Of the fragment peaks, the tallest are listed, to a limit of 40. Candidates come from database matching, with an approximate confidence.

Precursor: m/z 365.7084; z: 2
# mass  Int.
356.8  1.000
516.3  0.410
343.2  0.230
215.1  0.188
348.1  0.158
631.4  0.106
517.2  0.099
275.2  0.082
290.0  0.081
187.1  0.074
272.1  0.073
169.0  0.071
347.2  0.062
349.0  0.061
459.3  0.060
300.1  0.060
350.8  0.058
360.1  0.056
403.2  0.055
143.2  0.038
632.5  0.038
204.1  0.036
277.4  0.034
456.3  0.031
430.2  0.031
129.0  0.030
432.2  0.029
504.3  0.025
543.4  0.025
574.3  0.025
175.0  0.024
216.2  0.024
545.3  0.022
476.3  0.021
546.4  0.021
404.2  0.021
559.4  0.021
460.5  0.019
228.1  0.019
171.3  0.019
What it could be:
1. VDGPSKK	0.90
Modified residues: none
Calculated monoisotopic mass: 729.4021 Da
Precursor mass error: +0.2 ppm
Share of listed intensity explained: 61%
Bond coverage: 4 of 6
Protein: Glyceraldehyde-3-phosphate dehydrogenase, testis-specific (Gapdhs, Q64467)
Measured neutral mass: 729.402 Da
Specificity: one end was not made by the enzyme
Order not shown by the fragments: P4-S5
Annotation: a2+ = 187.1, b2+ = 215.1, b3+ = 272.1, y2+ = 275.2, prec-H2O++ = 356.8, b5+ = 456.3, y4+ = 459.3, y5+ = 516.3, y5+ iso1 = 517.2, y6+ = 631.4, y6+ iso1 = 632.5

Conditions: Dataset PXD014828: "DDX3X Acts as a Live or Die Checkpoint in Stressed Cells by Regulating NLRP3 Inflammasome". Sample origin: Mus musculus. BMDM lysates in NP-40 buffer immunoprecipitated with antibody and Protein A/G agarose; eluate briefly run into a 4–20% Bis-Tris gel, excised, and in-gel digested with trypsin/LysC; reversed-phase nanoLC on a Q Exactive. The sample: material: bone marrow-derived macrophages; extract: antibody immunoprecipitate, in-gel trypsin/LysC digest. Protease: trypsin. Instrument: Q Exactive. Fragments were measured at unit resolution, so match them within 0.5 m/z.